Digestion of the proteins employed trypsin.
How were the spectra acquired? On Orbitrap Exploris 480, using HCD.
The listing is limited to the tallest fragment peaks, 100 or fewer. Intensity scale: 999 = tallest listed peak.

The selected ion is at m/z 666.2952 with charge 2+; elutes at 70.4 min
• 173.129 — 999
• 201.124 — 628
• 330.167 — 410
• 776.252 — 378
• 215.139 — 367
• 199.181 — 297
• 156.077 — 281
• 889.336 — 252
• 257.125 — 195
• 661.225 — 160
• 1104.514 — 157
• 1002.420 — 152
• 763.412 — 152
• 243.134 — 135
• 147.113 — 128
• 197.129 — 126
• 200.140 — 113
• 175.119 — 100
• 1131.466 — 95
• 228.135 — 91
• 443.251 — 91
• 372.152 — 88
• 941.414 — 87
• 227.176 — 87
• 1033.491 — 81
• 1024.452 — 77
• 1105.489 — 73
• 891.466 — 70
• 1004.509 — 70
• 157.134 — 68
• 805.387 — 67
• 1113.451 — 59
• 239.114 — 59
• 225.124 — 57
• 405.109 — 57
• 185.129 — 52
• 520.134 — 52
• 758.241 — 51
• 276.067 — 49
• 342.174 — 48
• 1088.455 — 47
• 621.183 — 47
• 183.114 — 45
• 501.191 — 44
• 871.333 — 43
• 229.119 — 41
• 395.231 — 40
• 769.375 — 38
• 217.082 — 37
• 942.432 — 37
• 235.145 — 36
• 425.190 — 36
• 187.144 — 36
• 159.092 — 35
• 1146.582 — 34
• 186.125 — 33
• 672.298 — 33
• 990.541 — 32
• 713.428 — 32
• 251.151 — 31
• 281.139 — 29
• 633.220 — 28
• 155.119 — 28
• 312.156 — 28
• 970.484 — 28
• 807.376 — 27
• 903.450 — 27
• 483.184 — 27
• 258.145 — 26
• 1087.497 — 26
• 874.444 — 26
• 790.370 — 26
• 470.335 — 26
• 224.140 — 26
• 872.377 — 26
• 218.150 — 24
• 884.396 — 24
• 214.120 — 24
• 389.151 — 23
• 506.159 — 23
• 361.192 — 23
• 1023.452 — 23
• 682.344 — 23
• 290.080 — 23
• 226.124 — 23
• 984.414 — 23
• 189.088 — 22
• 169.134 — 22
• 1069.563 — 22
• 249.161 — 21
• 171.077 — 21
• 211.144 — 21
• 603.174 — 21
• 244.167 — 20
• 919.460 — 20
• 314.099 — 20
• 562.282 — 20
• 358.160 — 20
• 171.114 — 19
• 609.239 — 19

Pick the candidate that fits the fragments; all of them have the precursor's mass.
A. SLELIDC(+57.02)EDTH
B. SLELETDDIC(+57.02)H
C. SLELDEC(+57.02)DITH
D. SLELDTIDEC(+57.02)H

A fits best. How many b and y ions match? 12 for A, 7 for B, 8 for C and 7 for D.

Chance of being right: 99%
Identified fragments: 156.077 = y1, 173.129 = a2, 183.114 = b2-18, 189.088 = int(DT-28), 199.181 = int(LI-28), 201.124 = b2, 215.139 = int(LE-28), 217.082 = int(DT), 225.124 = int(LE-18), 227.176 = int(LI), 229.119 = int(ID), 239.114 = y2-18, 243.134 = int(LE), 257.125 = y2, 276.067 = int(DC(+57.02)), 290.080 = int(C(+57.02)E), 312.156 = b3-18, 330.167 = b3, 372.152 = y3, 389.151 = int(IDC(+57.02)), 405.109 = int(DC(+57.02)E), 443.251 = b4, 483.184 = y4-18, 501.191 = y4, 506.159 = int(C(+57.02)EDT), 520.134 = int(DC(+57.02)ED), 661.225 = y5, 758.241 = y6-18, 776.252 = y6, 871.333 = y7-18, 889.336 = y7, 942.432 = b8-18, 984.414 = y8-18, 1002.420 = y8, 1113.451 = y9-18, 1131.466 = y9